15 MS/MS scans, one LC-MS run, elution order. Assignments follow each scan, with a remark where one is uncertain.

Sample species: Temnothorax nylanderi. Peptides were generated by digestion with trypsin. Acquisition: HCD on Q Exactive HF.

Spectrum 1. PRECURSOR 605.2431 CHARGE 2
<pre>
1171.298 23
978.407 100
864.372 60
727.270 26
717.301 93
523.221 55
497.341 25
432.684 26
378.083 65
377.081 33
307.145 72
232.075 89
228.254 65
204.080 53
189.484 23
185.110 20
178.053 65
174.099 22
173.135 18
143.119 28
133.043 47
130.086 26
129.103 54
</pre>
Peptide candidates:
  AC[Carbamidomethyl]NFGHSEC[Carbamidomethyl]K (confidence 0.99)
Share of listed intensity explained: 62%; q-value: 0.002; Protein match: Aminopeptidase N (DBV15_03903, A0A4S2KPJ3); Protein positions: 3112-3121
Fragment matches: 978.407 [y8], 717.301 [y6], 232.075 [b2], 307.145 [y2], 864.372 [y7], 523.221 [y4], 129.103 [y1-18], 204.080 [a2], 133.043 [immonium C(cam)], 432.684 [y7(2+)], 130.086 [y1-17]

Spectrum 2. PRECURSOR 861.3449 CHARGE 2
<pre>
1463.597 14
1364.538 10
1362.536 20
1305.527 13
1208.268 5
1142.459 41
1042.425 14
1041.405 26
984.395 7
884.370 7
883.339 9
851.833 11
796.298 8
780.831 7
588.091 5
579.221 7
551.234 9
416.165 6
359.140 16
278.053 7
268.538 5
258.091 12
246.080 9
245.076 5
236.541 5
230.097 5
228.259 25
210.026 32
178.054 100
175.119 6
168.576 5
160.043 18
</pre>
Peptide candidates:
  C[Carbamidomethyl]PTGYTGTSC[Carbamidomethyl]ETC[Carbamidomethyl]AR isolated at M+1 (confidence 0.99)
Share of listed intensity explained: 46%; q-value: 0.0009
Fragment matches: 1142.459 [y10], 1041.405 [y9], 1362.536 [y12], 359.140 [b3], 1463.597 [y13], 1305.527 [y11], 258.091 [b2], 851.833 [precursor-18(2+)], 883.339 [y7], 551.234 [a5], 796.298 [y6], 780.831 [y14(2+)], 984.395 [y8], 579.221 [b5], 175.119 [y1], 416.165 [b4], 230.097 [a2]

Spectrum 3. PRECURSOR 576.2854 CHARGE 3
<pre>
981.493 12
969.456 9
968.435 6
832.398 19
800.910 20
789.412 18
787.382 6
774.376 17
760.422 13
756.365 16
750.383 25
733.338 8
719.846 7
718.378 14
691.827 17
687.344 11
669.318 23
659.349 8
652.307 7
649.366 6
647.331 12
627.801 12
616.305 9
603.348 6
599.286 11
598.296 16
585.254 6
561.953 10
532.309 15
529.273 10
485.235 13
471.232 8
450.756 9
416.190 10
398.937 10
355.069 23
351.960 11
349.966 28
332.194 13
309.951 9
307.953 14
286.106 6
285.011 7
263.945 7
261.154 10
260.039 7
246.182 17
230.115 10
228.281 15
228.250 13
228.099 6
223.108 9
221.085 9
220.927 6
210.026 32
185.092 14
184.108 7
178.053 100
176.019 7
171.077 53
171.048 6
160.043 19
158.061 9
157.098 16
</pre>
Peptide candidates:
  RSGDISASYADASIANK isolated at M+1 (confidence 0.99)
Share of listed intensity explained: 19%; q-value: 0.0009
Fragment matches: 789.412 [y8], 774.376 [b8], 756.365 [b8-18], 598.296 [b6-18], 532.309 [y5], 718.378 [y7], 332.194 [y3], 687.344 [b7], 529.273 [b5], 416.190 [b4], 261.154 [y2], 616.305 [b6], 659.349 [a7], 603.348 [y6]

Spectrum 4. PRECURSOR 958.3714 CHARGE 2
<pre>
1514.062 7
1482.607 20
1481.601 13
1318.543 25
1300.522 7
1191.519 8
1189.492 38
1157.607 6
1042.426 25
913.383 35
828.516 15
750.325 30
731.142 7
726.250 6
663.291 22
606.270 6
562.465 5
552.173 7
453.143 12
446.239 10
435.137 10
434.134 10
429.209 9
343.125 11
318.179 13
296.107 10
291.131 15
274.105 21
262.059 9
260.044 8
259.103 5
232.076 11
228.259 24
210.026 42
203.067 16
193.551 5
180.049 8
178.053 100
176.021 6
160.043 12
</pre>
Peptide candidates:
  SDAC[Carbamidomethyl]YEFEYSGC[Carbamidomethyl]QGNK isolated at M+1 (confidence 0.99)
Share of listed intensity explained: 52%; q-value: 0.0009
Fragment matches: 1189.492 [y10], 913.383 [y8], 750.325 [y7], 1318.543 [y11], 1042.426 [y9], 663.291 [y6], 274.105 [b3], 1482.607 [y12 M+1], 203.067 [b2], 1481.601 [y12], 318.179 [y3], 453.143 [int. C[Carbamidomethyl]YE], 232.076 [int. AC[Carbamidomethyl]], 435.137 [int. C[Carbamidomethyl]YE-18], 434.134 [b4], 446.239 [y4], 429.209 [y4-17], 1300.522 [y11-18], 606.270 [y5], 726.250 [b6]

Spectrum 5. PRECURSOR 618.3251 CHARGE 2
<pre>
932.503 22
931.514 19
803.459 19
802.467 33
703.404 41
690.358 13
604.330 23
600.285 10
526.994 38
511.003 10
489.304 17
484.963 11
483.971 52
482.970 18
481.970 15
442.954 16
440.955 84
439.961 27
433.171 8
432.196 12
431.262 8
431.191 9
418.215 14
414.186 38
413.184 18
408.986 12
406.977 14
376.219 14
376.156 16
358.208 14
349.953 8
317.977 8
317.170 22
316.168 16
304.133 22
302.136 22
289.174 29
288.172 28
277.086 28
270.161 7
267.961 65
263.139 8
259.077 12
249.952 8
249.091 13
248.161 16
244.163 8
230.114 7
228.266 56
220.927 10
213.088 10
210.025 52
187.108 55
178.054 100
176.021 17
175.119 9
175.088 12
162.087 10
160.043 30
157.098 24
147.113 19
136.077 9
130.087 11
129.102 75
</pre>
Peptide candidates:
  GVM[Oxidation]EVVDIQTK isolated at M+1 (confidence 0.99)
Share of listed intensity explained: 24%; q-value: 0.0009; Protein match: Esterase E4 (DBV15_04378, A0A4S2KG06); Protein positions: 1199-1209
Fragment matches: 129.102 [a2], 703.404 [y6], 802.467 [y7], 157.098 [b2], 604.330 [y5], 304.133 [b3], 147.113 [y1], 931.514 [y8], 489.304 [y4], 376.156 [int. VM[Oxidation]E], 248.161 [y2], 376.219 [y3], 358.208 [y3-18], 130.087 [y1-17], 433.171 [b4]

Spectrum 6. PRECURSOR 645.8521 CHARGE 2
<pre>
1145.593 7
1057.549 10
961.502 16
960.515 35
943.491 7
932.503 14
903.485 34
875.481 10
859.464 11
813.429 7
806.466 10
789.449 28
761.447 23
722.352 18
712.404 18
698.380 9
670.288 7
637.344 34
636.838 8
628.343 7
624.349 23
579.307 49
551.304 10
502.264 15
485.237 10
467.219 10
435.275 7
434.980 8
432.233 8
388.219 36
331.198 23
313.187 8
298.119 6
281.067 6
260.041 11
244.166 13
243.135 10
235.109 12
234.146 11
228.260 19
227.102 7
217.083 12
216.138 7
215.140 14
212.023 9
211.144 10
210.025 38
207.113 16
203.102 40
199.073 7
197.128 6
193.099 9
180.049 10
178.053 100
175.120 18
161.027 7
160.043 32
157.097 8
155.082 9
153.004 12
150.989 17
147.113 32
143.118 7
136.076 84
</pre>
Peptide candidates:
  [Carbamidomethyl]-RAFFPLNGPSK (confidence 0.65)
Fragment matches: 579.307 [b4], 388.219 [y4], 960.515 [b8], 903.485 [b7], 637.344 [precursor-17(2+)], 147.113 [y1], 789.449 [b6], 761.447 [a6], 331.198 [y3], 712.404 [y7], 502.264 [y5], 234.146 [y2], 859.464 [y8], 485.237 [y5-17], 1057.549 [b9], 636.838 [precursor-18(2+)], 432.233 [b3], 313.187 [y3-18], 943.491 [b8-17], 216.138 [y2-18]

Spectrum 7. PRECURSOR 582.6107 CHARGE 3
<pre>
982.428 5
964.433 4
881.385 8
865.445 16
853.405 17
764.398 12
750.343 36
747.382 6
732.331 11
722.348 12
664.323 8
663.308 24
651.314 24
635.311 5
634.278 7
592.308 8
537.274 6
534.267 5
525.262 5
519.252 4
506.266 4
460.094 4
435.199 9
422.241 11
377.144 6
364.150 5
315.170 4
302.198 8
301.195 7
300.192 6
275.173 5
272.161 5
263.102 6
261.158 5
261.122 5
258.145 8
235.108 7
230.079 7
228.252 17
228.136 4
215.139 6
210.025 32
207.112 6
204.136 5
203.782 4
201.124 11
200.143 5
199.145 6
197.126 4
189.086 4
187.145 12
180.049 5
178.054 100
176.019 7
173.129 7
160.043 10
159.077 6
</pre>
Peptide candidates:
  YRDVESMTLNN[Deamidated]FQK (confidence 0.85)
  YRDVESMTLN[Deamidated]NFQK (confidence 0.10)
Localization is not certain.
Share of listed intensity explained: 37%; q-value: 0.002
Fragment matches under the best match: 750.343 [b6], 651.314 [y5], 663.308 [b5], 865.445 [y7], 722.348 [a6], 764.398 [y6], 732.331 [b6-18], 422.241 [y3], 435.199 [b3], 258.145 [y2-17], 881.385 [b7], 634.278 [y5-17], 377.144 [int. NN[Deamidated]F], 747.382 [y6-17], 537.274 [y4], 982.428 [b8], 275.173 [y2], 534.267 [b4], 964.433 [b8-18]

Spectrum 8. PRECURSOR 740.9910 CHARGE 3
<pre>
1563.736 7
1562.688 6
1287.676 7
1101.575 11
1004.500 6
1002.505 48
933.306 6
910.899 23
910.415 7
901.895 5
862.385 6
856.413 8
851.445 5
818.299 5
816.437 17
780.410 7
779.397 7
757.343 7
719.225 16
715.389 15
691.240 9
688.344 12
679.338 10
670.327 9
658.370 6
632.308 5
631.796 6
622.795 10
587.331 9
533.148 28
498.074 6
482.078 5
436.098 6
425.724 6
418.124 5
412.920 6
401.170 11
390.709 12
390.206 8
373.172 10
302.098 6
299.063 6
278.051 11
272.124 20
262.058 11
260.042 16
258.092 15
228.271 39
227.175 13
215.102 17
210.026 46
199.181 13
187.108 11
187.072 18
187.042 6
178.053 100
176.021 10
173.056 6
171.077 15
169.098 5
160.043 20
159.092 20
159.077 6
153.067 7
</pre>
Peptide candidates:
  VDGEPC[Carbamidomethyl]C[Carbamidomethyl]DWVGETGAGHFVK isolated at M+1 (confidence 0.99)
Share of listed intensity explained: 34%; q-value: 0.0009
Fragment matches: 1002.505 [y10], 533.148 [int. PC[Carbamidomethyl]C[Carbamidomethyl]D], 159.092 [immonium W], 272.124 [b3], 215.102 [b2], 816.437 [y8], 719.225 [int. PC[Carbamidomethyl]C[Carbamidomethyl]DW], 715.389 [y7], 187.108 [a2], 401.170 [b4], 1101.575 [y11], 373.172 [a4], 587.331 [y5], 910.415 [y16(2+)], 658.370 [y6], 302.098 [int. DGE], 933.306 [b8], 436.098 [int. C[Carbamidomethyl]C[Carbamidomethyl]D], 1562.688 [y14], 818.299 [int. PC[Carbamidomethyl]C[Carbamidomethyl]DWV], 901.895 [y16-17(2+)], 418.124 [int. PC[Carbamidomethyl]C[Carbamidomethyl]]

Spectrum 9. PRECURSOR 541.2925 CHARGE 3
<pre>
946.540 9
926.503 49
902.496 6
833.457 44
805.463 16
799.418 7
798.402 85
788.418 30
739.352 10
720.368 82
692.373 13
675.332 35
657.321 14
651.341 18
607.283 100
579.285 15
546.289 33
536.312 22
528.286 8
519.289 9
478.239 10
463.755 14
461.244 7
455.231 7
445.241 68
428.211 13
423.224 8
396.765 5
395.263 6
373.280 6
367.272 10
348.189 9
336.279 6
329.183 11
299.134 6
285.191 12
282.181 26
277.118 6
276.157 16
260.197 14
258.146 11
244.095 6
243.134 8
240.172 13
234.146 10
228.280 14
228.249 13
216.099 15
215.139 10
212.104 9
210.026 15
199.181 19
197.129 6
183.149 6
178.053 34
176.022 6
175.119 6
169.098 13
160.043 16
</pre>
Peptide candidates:
  SRSFEILLETPNSK isolated at M+1 (confidence 0.99)
Share of listed intensity explained: 50%; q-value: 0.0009
Fragment matches: 607.283 [b5], 720.368 [b6], 445.241 [y4], 833.457 [b7], 675.332 [y6], 546.289 [y5], 788.418 [y7], 805.463 [a7], 579.285 [a5], 657.321 [y6-18], 692.373 [a6], 428.211 [y4-17], 234.146 [y2], 215.139 [int. EI-28], 478.239 [b4], 212.104 [int. PN], 946.540 [b8], 348.189 [y3], 243.134 [int. EI], 528.286 [y5-18], 277.118 [int. FE], 299.134 [int. PNS]

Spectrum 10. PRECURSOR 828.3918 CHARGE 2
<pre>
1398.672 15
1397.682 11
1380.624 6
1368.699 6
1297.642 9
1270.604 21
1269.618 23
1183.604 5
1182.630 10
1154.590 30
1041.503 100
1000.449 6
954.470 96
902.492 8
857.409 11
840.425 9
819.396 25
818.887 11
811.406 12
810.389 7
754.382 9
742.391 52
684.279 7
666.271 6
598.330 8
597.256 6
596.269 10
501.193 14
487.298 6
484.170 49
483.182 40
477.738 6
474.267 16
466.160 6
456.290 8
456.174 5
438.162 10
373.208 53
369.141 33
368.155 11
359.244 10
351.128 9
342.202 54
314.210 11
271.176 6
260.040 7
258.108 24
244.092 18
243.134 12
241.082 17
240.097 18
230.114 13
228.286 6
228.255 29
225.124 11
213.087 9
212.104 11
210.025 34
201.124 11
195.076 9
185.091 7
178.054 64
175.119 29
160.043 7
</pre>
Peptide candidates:
  QEQDISPDGSYFLR isolated at M+1 (confidence 0.99)
Share of listed intensity explained: 58%; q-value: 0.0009
Fragment matches: 1041.503 [y9], 954.470 [y8], 742.391 [y6], 484.170 [b4-17], 483.182 [b4-18], 369.141 [b3-17], 1154.590 [y10], 175.119 [y1], 819.396 [precursor-18(2+) M+1], 258.108 [b2], 1269.618 [y11], 240.097 [b2-18], 244.092 [int. QD], 241.082 [b2-17], 501.193 [b4], 230.114 [a2], 1397.682 [y12], 818.887 [precursor-18(2+)], 368.155 [b3-18], 857.409 [y7], 201.124 [int. IS], 596.269 [b5-18], 213.087 [int. PD], 598.330 [y4], 684.279 [b6-17], 185.091 [int. SP], 1380.624 [y12-17], 271.176 [y2-17], 597.256 [b5-17], 477.738 [y8(2+)]

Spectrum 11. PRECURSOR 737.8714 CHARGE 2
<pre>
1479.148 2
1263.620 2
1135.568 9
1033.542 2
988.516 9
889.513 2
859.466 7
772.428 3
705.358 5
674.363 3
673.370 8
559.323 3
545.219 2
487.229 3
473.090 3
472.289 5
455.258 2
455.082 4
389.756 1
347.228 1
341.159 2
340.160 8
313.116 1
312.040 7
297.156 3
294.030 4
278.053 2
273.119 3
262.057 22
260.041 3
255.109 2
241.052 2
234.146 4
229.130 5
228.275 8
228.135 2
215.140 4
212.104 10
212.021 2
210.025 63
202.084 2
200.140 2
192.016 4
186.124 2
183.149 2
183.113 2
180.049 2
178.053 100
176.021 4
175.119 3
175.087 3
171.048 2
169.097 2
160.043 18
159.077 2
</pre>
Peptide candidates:
  [Carbamyl]-PAQFESVNSPVTR (confidence 0.85)
Share of listed intensity explained: 19%; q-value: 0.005; Protein match: Fatty acid synthase (LOC112456262, A0A6J1PYK4); Protein positions: 2-14
Fragment matches: 212.104 [b2], 988.516 [y9], 1135.568 [y10], 340.160 [b3], 673.370 [y6], 859.466 [y8], 472.289 [y4], 487.229 [b4], 175.119 [y1], 559.323 [y5], 772.428 [y7], 1263.620 [y11], 455.258 [y4-17]

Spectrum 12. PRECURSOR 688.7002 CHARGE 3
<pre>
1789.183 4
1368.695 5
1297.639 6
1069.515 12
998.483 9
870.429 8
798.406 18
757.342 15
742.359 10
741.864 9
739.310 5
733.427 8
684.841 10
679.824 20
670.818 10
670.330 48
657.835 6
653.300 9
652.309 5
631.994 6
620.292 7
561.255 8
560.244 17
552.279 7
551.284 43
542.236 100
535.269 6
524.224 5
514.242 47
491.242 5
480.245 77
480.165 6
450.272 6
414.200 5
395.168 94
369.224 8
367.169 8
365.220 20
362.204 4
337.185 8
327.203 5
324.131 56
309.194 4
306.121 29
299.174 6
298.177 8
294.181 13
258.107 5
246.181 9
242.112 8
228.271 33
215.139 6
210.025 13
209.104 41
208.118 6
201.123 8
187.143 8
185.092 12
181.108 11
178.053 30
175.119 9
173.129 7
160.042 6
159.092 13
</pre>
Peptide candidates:
  IGPSILNADLAQLHEESQK isolated at M+1 (confidence 0.90)
Share of listed intensity explained: 13%; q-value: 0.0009
Fragment matches: 798.406 [y14(2+)], 757.342 [y6], 1069.515 [y9], 684.841 [y12(2+)], 742.359 [y13(2+) M+1], 741.864 [y13(2+)], 998.483 [y8], 337.185 [b4-18], 870.429 [y7], 620.292 [y5], 535.269 [y9(2+)], 450.272 [b5-18], 1297.639 [y11], 491.242 [y4], 1368.695 [y12], 362.204 [y3]

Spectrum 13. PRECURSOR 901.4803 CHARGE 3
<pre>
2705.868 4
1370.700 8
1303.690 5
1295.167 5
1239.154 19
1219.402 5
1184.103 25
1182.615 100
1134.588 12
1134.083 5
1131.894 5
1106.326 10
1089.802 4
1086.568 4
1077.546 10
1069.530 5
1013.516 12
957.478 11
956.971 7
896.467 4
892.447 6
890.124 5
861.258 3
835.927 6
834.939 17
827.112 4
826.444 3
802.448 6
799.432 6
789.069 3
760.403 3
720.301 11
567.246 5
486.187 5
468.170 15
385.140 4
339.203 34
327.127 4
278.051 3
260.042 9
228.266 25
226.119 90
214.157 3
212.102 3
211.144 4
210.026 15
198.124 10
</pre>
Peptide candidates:
  PQLPLQIEDAARPVGEADETALNVR (confidence 0.90)
Share of listed intensity explained: 63%; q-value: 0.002
Fragment matches: 1182.615 [y22(2+)], 226.119 [b2], 339.203 [b3], 1239.154 [y23(2+)], 834.939 [y16(2+)], 1013.516 [y19(2+)], 1134.588 [y21(2+) M+1], 957.478 [y18(2+) M+1], 1077.546 [y20(2+)], 198.124 [a2], 1370.700 [y13], 956.971 [y18(2+)], 892.447 [y17(2+)], 802.448 [y7], 1134.083 [y21(2+)], 211.144 [int. LP], 826.444 [y23(3+)]

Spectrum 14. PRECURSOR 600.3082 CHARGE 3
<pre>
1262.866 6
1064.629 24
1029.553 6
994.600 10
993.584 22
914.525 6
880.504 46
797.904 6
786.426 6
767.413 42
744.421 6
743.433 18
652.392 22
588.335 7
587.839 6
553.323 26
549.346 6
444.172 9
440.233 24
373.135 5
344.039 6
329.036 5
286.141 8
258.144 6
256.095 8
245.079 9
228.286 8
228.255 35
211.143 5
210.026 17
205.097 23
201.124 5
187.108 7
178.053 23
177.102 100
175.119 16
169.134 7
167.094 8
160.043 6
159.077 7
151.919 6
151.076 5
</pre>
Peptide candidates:
  GFGTDEQAIIDVLAH[Carbamidomethyl]R (confidence 0.75)
Fragment matches: 177.102 [a2], 880.504 [y7], 767.413 [y6], 553.323 [y4], 440.233 [y3], 1064.629 [y9], 205.097 [b2], 652.392 [y5], 993.584 [y8], 175.119 [y1], 444.172 [int. DEQA], 245.079 [int. DE], 588.335 [y10-17(2+)], 159.077 [int. GT], 797.904 [y14(2+)], 587.839 [y10-18(2+)], 373.135 [int. DEQ]

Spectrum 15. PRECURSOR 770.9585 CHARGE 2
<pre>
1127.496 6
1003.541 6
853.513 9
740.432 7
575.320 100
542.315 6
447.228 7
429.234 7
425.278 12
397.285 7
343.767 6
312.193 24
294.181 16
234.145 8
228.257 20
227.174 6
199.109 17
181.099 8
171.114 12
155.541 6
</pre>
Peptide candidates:
  PTLLLSDIIPPFSK (confidence 0.99)
Share of listed intensity explained: 80%; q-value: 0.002
Fragment matches: 575.320 [y5], 312.193 [b3], 199.109 [b2], 294.181 [b3-18], 171.114 [a2], 425.278 [b4], 853.513 [b8], 181.099 [b2-18], 234.145 [y2], 429.234 [int. LLSD], 397.285 [a4], 740.432 [b7], 1003.541 [y9]